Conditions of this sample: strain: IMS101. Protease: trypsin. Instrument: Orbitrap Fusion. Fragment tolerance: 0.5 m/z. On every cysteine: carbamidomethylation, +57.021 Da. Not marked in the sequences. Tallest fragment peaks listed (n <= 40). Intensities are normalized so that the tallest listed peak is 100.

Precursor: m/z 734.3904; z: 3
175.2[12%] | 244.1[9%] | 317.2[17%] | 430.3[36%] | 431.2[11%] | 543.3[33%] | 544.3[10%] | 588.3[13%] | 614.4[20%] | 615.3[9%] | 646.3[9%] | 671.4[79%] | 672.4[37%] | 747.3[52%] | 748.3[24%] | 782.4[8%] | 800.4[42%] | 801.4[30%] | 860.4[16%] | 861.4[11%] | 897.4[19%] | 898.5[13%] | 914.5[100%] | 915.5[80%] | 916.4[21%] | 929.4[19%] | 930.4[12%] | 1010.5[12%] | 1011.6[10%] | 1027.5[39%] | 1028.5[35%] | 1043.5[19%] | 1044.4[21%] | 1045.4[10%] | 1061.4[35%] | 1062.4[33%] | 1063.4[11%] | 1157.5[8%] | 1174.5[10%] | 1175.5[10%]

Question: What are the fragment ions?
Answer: 175.2 y1 | 317.2 y3 | 430.3 y4 | 431.2 y4 isotope | 543.3 y5 | 544.3 y5 isotope | 588.3 b12^2+ | 614.4 y6 | 615.3 y6 isotope | 671.4 y7 | 672.4 y7 isotope | 747.3 b8 | 748.3 b8 isotope | 782.4 y8-H2O | 800.4 y8 | 860.4 b9 | 861.4 b9 isotope | 897.4 y9-NH3 | 898.5 y9-NH3 isotope | 914.5 y9 | 929.4 b10-H2O | 930.4 b10-H2O isotope | 1010.5 y10-NH3 | 1027.5 y10 | 1043.5 b11-H2O | 1044.4 b11-NH3 | 1045.4 b11-NH3 isotope | 1061.4 b11 | 1174.5 b12

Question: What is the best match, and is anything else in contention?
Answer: TPGFTGADLSNLLNEGAILAAR
Certainty: 0.99

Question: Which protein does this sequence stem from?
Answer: ATP-dependent zinc metalloprotease FtsH (ftsH, Q10Y67), residues 359 to 380.

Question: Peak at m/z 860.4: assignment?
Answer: At m/z 860.4: b9, corresponding to the first 9 residues (TPGFTGADL), charge 1+.

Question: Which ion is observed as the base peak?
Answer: The signal at m/z 914.5 is annotated y9: the last 9 residues (NEGAILAAR), charge 1+.